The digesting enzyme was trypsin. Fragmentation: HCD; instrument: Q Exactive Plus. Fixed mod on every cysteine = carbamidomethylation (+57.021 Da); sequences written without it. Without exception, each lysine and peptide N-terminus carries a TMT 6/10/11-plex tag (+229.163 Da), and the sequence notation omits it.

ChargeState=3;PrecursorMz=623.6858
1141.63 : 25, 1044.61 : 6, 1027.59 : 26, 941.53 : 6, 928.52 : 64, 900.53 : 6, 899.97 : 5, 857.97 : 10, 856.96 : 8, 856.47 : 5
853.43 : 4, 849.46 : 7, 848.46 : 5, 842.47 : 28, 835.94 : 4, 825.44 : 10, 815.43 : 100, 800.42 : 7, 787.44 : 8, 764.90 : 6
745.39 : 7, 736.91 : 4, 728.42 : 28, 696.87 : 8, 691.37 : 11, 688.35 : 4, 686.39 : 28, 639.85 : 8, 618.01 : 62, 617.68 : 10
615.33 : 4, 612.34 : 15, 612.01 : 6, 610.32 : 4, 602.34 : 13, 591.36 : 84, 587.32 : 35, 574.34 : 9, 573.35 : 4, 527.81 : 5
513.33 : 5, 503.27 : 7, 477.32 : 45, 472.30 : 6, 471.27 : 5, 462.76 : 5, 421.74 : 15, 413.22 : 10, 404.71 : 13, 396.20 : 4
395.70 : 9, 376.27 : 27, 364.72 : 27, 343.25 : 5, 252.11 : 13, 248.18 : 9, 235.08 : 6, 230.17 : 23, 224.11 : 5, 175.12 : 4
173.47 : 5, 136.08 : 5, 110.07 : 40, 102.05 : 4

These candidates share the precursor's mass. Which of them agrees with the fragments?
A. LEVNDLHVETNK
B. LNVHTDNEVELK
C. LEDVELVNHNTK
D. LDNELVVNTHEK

It's C: LEDVELVNHNTK.

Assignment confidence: firm
Annotated peaks:
immonium E: 102.05
immonium H: 110.07
internal NH-CO: 224.11
tag ion: 230.17
internal NH: 252.11
b1: 343.25
y4++: 364.72
y1: 376.27
y5-NH3++: 413.22
y5++: 421.74
y6-NH3++: 462.76
y6++: 471.27
b2: 472.30
y2: 477.32
y7++: 527.81
y3-H2O: 573.35
y3-NH3: 574.34
b3: 587.32
y3: 591.36
p-H2O+++: 617.68
p-NH3+++: 618.01
b9++: 639.85
b4: 686.39
b10++: 696.87
y4: 728.42
a5: 787.44
b5: 815.43
y5-NH3: 825.44
y5: 842.47
b6: 928.52
y6: 941.53
b7: 1027.59
b8: 1141.63